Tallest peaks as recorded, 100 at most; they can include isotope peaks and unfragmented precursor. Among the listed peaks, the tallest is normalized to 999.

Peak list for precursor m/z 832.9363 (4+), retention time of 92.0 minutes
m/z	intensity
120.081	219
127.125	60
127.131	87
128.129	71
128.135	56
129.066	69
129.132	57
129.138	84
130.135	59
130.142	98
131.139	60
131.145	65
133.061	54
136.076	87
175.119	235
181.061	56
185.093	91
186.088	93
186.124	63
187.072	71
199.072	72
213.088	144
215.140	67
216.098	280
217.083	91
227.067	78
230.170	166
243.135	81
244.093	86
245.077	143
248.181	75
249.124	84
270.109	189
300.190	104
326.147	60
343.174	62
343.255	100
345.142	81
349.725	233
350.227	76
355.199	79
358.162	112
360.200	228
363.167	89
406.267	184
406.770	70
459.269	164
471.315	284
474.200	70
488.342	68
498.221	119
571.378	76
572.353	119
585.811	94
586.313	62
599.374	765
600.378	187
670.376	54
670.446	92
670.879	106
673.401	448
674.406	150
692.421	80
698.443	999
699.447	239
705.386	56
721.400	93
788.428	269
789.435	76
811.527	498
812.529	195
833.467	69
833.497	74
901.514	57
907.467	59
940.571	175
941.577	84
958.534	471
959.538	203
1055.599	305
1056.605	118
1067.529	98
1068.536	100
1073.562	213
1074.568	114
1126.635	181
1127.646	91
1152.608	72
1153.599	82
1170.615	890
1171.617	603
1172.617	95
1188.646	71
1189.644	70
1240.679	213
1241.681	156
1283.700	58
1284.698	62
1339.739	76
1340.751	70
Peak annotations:
120.081 → immonium F
127.125 → reporter ion
127.131 → reporter ion
128.129 → reporter ion
128.135 → reporter ion
129.132 → reporter ion
129.138 → reporter ion
130.135 → reporter ion
130.142 → reporter ion
131.139 → reporter ion
131.145 → reporter ion
175.119 → y1
185.093 → internal PD-CO
186.088 → internal AN
187.072 → internal DA
199.072 → internal TD-H2O
213.088 → internal PD
215.140 → internal TL
216.098 → internal SQ
217.083 → internal TD
227.067 → internal ED-H2O
230.170 → tag ion
243.135 → internal IE
244.093 → internal DQ
245.077 → internal ED
249.124 → internal FT
270.109 → internal PDG
343.174 → y3-NH3
343.255 → b1
345.142 → internal TDQ
358.162 → internal IED
360.200 → y3
363.167 → internal SQF
459.269 → y4
471.315 → b2
498.221 → internal PDGLD
571.378 → a3
572.353 → y5
585.811 → y11++
586.313 → y11++ isotope
599.374 → b3
600.378 → b3 isotope
670.446 → a4
673.401 → y6
674.406 → y6 isotope
698.443 → b4
699.447 → b4 isotope
788.428 → y7
789.435 → y7 isotope
811.527 → b5
812.529 → b5 isotope
901.514 → y8
940.571 → b6
941.577 → b6 isotope
958.534 → y9
959.538 → y9 isotope
1055.599 → b7
1056.605 → b7 isotope
1073.562 → y10
1074.568 → y10 isotope
1126.635 → b8
1127.646 → b8 isotope
1152.608 → y11-H2O
1153.599 → y11-NH3
1170.615 → y11
1171.617 → y11 isotope
1172.617 → y11 2nd isotope
1240.679 → b9
1241.681 → b9 isotope
1283.700 → y12
1284.698 → y12 isotope
1339.739 → b10
1340.751 → b10 isotope
Best hit: (tmt)-LQQVIEDANVSQFTDQLPDGLDTLVGQR - near certain
Mods: a TMT 6/10/11-plex tag on the N-terminus
Molecular formula: C141[13C]4H235N38[15N]O50
Mass error: +0.3 ppm
Share of listed intensity explained: 85%
Bond coverage: 21 of 27
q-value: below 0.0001
From protein: LD18126p (EG:171D11.2, Q8SWW9)
Neutral mass: 3327.716 Da
Order not fixed by the main ion series: S11-Q16, G26-Q27

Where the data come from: Taxonomy: Drosophila melanogaster. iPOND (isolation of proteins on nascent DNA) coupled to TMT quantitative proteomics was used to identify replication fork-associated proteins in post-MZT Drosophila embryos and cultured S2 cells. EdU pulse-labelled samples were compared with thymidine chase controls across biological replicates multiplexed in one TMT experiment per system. Sample conditions: extract: iPOND streptavidin pull-down of EdU-labelled nascent chromatin; multiplexed conditions: EdU pulse and thymidine chase replicates. The proteins underwent trypsin digestion. Acquired with HCD fragmentation.